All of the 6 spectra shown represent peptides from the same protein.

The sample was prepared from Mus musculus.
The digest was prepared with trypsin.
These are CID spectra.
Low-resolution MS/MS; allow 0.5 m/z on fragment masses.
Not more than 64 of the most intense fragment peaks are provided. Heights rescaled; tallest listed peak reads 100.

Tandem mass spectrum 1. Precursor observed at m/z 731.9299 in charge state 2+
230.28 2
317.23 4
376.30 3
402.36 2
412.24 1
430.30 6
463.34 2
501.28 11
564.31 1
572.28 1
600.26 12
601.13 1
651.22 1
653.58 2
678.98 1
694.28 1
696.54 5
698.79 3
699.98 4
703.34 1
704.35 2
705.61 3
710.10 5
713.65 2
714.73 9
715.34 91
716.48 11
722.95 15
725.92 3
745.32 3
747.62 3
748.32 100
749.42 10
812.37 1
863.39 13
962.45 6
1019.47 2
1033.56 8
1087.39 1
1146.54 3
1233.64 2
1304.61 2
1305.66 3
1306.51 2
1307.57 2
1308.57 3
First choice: (tmt)-SIAVDPSTSK(tmt)
Match confidence: confident, 99%
Interpreted peaks: 376.30: y1; 463.34: y2; 564.31: y3; 748.32: y5; 863.39: y6; 962.45: y7; 1033.56: y8; 1146.54: y9; 317.23: b1; 430.30: b2; 501.28: b3; 600.26: b4; 715.34: b5; 812.37: b6; 412.24: b2-H2O; 722.95: parent-H2O^2; 601.13: b4+i; 716.48: b5+i; 749.42: y5+i

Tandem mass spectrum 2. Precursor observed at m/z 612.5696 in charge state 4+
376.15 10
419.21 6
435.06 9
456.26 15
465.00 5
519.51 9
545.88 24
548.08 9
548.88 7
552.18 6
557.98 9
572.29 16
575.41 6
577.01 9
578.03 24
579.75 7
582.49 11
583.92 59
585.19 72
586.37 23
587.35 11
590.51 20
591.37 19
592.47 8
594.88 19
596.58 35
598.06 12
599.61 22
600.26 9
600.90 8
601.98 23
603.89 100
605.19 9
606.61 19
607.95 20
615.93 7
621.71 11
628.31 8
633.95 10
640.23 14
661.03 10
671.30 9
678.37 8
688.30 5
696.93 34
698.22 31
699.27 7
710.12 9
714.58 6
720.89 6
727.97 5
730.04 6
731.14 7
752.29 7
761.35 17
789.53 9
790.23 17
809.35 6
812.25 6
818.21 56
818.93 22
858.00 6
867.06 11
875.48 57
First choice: (tmt)-LIEINGGELDHNHDLEMIR
Match confidence: confident, 99%
Interpreted peaks: 419.21: y3; 548.08: y4; 640.23: y10^2; 696.93: y11^2; 761.35: y12^2; 818.21: y14^2; 875.48: y15^2; 583.92: y15^3; 456.26: b2; 585.19: b3; 698.22: b4; 812.25: b5; 596.58: b14^3; 586.37: b3+i; 699.27: b4+i

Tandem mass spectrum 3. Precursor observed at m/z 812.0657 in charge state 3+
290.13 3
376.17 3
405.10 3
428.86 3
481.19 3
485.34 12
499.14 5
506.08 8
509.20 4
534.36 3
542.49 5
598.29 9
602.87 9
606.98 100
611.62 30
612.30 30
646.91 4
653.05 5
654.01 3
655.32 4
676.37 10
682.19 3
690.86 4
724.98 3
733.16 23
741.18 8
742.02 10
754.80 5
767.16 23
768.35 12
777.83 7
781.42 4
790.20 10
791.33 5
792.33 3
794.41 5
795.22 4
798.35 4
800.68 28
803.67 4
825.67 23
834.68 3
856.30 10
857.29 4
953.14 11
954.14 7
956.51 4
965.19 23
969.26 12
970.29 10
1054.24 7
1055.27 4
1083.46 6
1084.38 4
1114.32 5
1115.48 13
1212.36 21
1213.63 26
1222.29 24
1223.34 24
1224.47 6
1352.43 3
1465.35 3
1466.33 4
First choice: (tmt)-GLVDQNLNEPATWNFTDDR
Match confidence: confident, 99%
Interpreted peaks: 405.10: y3; 506.08: y4; 653.05: y5; 767.16: y6; 953.14: y7; 1054.24: y8; 1222.29: y10; 611.62: y10^2; 676.37: y11^2; 1465.35: y12; 733.16: y12^2; 790.20: y13^2; 499.14: b3; 742.02: b5; 856.30: b6; 969.26: b7; 485.34: b7^2; 1083.46: b8; 1212.36: b9; 606.98: b9^2; 655.32: b10^2; 690.86: b11^2; 741.18: b12^2; 965.19: b15^2; 481.19: b3-H2O; 602.87: y10-H2O^2 or y10-NH3^2; 825.67: b13-H2O^2 or b13-NH3^2; 654.01: y5+i; 768.35: y6+i; 857.29: b6+i; 954.14: y7+i; 1055.27: y8+i; 1084.38: b8+i

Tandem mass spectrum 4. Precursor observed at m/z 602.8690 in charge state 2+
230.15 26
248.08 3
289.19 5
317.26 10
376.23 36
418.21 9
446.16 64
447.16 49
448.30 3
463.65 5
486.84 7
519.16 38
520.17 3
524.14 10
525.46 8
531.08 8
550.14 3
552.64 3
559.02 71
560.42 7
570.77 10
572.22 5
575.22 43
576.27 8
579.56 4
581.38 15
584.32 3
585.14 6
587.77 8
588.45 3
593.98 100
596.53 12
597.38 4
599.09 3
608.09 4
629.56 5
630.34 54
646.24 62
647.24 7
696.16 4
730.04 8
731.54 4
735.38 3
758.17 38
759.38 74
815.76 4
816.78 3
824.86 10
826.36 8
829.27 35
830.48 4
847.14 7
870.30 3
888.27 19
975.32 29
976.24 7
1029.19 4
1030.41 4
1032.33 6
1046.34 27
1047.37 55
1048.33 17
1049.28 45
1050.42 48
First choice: (tmt)-SELAQAK(tmt)
Match confidence: confident, 99%
Interpreted peaks: 376.23: y1; 575.22: y3; 646.24: y4; 759.38: y5; 888.27: y6; 317.26: b1; 446.16: b2; 559.02: b3; 630.34: b4; 758.17: b5; 829.27: b6; 870.30: y6-H2O; 289.19: a1; 418.21: a2; 531.08: a3; 593.98: parent-H2O^2; 576.27: y3+i; 647.24: y4+i

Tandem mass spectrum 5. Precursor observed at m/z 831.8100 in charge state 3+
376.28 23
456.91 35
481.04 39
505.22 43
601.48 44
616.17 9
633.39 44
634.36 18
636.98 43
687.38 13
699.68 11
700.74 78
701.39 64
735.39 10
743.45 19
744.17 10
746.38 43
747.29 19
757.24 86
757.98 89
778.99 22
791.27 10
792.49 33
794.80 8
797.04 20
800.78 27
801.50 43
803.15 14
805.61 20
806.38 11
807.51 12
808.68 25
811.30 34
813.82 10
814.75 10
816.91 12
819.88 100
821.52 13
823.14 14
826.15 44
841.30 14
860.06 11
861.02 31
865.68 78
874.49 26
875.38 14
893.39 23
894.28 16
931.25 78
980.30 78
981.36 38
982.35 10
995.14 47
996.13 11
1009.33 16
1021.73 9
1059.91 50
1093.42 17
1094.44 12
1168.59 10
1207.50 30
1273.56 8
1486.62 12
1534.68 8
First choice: (tmt)-K(tmt)EEDLQAQISFLQEK(tmt)
Match confidence: confident, 99%
Interpreted peaks: 376.28: y1; 505.22: y2; 633.39: y3; 746.38: y4; 893.39: y5; 980.30: y6; 1093.42: y7; 481.04: b4^2; 601.48: b6^2; 636.98: b7^2; 700.74: b8^2; 757.24: b9^2; 800.78: b10^2; 874.49: b11^2; 931.25: b12^2; 995.14: b13^2; 1059.91: b14^2; 826.15: parent-H2O^3; 634.36: y3+i; 747.29: y4+i; 894.28: y5+i; 981.36: y6+i; 1094.44: y7+i

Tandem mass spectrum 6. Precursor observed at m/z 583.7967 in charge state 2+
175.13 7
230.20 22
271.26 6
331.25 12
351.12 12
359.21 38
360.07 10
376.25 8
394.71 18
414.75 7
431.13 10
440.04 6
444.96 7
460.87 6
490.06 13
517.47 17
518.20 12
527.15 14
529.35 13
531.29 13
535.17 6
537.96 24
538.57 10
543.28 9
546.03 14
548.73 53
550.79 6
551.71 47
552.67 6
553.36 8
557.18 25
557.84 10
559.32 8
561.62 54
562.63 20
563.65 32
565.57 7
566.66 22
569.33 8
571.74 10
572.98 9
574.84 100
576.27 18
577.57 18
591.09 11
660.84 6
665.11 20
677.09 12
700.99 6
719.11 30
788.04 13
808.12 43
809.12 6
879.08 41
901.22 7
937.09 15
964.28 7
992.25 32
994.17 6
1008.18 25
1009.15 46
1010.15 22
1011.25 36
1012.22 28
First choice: (tmt)-EMTQC(cam)LR
Match confidence: confident, 99%
Interpreted peaks: 175.13: y1; 576.27: y4; 677.09: y5; 808.12: y6; 359.21: b1; 490.06: b2; 591.09: b3; 719.11: b4; 879.08: b5; 992.25: b6; 700.99: b4-H2O; 964.28: a6; 574.84: parent-H2O^2; 360.07: b1+i; 809.12: y6+i

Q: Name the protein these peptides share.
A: A-kinase anchor protein 9 (Akap9, Q70FJ1).